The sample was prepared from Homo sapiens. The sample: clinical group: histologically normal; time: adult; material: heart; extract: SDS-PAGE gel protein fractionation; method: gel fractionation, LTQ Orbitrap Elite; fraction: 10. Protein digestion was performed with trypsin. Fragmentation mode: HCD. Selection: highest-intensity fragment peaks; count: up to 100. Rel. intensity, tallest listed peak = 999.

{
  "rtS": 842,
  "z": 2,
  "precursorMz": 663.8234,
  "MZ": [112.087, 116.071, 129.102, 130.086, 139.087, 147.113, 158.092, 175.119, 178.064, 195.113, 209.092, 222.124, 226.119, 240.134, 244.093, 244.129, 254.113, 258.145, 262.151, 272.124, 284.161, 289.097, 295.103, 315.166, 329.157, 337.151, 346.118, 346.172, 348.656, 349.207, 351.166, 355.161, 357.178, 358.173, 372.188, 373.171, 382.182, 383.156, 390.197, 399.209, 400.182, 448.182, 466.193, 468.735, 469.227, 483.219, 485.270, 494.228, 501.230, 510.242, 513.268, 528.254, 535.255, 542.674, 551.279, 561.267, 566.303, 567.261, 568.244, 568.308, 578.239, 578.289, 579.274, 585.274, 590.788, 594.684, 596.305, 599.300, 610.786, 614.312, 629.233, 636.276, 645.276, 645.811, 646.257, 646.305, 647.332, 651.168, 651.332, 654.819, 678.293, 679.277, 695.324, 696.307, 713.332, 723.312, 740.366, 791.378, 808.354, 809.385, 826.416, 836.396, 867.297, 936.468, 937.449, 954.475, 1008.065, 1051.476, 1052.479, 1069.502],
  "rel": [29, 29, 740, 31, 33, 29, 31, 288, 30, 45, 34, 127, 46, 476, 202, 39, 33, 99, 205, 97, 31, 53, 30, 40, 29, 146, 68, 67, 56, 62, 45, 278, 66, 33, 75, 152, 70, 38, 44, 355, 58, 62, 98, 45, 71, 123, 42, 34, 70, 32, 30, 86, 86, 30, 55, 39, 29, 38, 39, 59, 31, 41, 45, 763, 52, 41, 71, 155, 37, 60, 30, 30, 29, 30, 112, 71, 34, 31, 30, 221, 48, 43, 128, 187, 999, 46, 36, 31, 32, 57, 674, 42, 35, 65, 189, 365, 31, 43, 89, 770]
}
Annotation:
  713.332 y6
  1069.502 y9
  585.274 y5
  826.416 y7
  240.134 b2-18
  954.475 y8
  399.209 y3
  175.119 y1
  355.161 b3-18
  654.819 prec-18^2
  262.151 y2
  244.093 internal DQ
  937.449 y8-17
  696.307 y6-17
  599.300 y10^2
  373.171 b3
  695.324 y6-18
  483.219 b4-18
  258.145 b2
  1052.479 y9-17
  535.255 y9^2
  528.254 y4
  372.188 internal KDQ
  596.305 b5-18
  469.227 y8-17^2
  501.230 b4
  382.182 y3-17
  357.178 internal DQL
  936.468 y8-18
  614.312 b5
  809.385 y7-17
  348.656 y6-17^2
  590.788 y10-17^2
  468.735 y8-18^2
  485.270 internal KDQL
  244.129 internal KD
  568.244 y5-17
  567.261 y5-18
  510.242 y4-18
  158.092 y1-17
  112.087 immonium R-17
Proposed peptides: {"EKDQLQGEHSR": "very strong"}
Calculated monoisotopic mass: 1325.6324 Da | Precursor mass error: -0.1 ppm | Explained intensity: 70% | Cleavages seen: 10 of 10 | Protein: Beta-taxilin (TXLNB, Q8N3L3) | Measured neutral mass: 1325.632 Da | Order not shown by the fragments: none